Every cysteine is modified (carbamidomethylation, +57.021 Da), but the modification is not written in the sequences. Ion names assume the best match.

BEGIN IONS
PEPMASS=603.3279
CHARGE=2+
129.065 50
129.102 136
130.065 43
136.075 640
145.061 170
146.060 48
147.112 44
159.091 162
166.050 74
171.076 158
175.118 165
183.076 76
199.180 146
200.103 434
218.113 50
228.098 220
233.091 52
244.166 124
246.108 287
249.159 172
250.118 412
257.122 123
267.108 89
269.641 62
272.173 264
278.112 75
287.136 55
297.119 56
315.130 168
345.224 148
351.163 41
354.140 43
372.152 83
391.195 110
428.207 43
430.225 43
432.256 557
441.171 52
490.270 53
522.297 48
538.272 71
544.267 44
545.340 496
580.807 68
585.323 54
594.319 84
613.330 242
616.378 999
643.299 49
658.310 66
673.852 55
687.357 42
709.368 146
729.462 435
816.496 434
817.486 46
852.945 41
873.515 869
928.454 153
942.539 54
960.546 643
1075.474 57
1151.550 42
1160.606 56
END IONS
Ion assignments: 175.12: y1, 545.34: y5, 616.38: y6, 873.52: y8, 960.55: y9, 246.11: b3, 942.54: y9-H2O, 171.08: b2-H2O, 228.10: b3-H2O, 315.13: b4-H2O, 643.30: b7-H2O, 218.11: a3, 594.32: precursor-H2O++
Match: TSGSKEAVASLR
How sure: fair
Precursor neutral mass: 1204.641 Da

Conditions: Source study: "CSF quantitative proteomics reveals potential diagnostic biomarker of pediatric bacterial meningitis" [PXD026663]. Sampled organism(s): Homo sapiens. Recorded for this sample: material: cerebrospinal fluid. The sample was digested using trypsin. Recorded on Q Exactive. Peaks come from MaxQuant's processed lists, in which most multiply charged fragments are given as 1+.